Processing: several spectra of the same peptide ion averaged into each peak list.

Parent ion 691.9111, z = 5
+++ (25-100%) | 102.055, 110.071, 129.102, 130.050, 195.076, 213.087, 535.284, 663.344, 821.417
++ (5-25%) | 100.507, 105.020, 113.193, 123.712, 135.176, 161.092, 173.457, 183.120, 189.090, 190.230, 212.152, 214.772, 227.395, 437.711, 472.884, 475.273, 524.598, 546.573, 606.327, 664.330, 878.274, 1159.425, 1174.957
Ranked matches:
#1 [Acetyl]-STSDDIHNTTATGKC[Carbamidomethyl]PFHQGGHDQSAGAGTTTR	low
Labelled peaks: a1 102.055 | immonium H 110.071 | b1 130.050 | int(TS-CO) 161.092 | int(TS) 189.090 | b2-H2O 213.087 | y5 535.284 | y6 606.327 | y7 663.344 | y9 821.417

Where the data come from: Sample: Escherichia coli. Which fragmentation method? HCD.